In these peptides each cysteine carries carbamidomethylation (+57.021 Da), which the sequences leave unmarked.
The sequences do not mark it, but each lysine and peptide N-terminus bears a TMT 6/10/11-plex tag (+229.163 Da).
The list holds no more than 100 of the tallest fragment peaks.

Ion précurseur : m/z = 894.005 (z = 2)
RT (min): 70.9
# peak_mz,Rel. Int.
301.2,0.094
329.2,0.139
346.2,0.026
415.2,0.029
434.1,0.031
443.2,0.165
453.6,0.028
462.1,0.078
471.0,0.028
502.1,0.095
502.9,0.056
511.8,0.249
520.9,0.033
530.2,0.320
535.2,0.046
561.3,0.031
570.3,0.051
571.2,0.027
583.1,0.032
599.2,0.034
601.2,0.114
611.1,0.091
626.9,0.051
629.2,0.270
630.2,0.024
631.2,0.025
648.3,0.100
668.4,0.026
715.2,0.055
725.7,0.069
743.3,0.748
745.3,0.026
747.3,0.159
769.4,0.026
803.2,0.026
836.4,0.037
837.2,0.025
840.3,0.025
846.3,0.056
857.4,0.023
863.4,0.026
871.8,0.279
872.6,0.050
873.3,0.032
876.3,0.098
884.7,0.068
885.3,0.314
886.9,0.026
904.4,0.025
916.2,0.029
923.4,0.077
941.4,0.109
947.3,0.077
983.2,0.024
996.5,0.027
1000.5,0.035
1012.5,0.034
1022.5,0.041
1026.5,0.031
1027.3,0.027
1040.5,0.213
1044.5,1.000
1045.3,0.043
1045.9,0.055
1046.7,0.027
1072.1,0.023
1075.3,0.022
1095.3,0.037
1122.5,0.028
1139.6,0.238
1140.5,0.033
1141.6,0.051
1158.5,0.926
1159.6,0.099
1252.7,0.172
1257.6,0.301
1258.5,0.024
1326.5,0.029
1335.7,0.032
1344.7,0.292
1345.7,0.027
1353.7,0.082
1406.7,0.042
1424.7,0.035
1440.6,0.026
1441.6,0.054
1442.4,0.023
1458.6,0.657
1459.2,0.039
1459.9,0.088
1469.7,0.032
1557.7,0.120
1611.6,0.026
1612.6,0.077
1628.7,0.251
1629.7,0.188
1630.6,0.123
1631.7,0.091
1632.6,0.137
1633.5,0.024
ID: VNSVNPTVVLTAMGR
Confidence: 99%
Chemical formula: C74[13C]4H136N21[15N]O23S | Explained intensity: 68% | Cleavages seen: 12 of 14 | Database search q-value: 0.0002
Identified fragments:
y10: 1044.5
y11: 1158.5
b5: 743.3
y14: 1458.6
b3: 530.2
p-H2O(2+): 885.3
y12: 1257.6
y13: 1344.7
b4 or y12(2+): 629.2
b9: 1139.6
b8: 1040.5
b10: 1252.7
b2: 443.2
y7: 747.3
b1: 329.2
a4: 601.2
b7: 941.4
y6: 648.3
y11 isotope: 1159.6
a3: 502.1
a1: 301.2
b11: 1353.7
b7-H2O: 923.4
y8: 846.3
y14-NH3: 1441.6
y11-NH3: 1141.6
y5: 535.2
b12-H2O: 1406.7
b8-H2O: 1022.5
b12: 1424.7
a8: 1012.5
b11-H2O: 1335.7
y4: 434.1
y10-H2O: 1026.5
y13-H2O: 1326.5
a2: 415.2
b9-NH3: 1122.5
y13 isotope: 1345.7
y14-H2O: 1440.6
y3-NH3: 346.2
y6-NH3: 631.2
b6: 840.3
y12 isotope: 1258.5

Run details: Sample organism: Sus scrofa domesticus. Sample details: material: lung tissue; tmt mix: control and hydrogen sulfide inhalation lung samples; fraction: fraction 4. Peptides were generated by digestion with trypsin. Acquisition details: instrument Orbitrap Fusion Lumos, fragmentation CID. Fragments were measured at unit resolution, so match them within 0.5 m/z.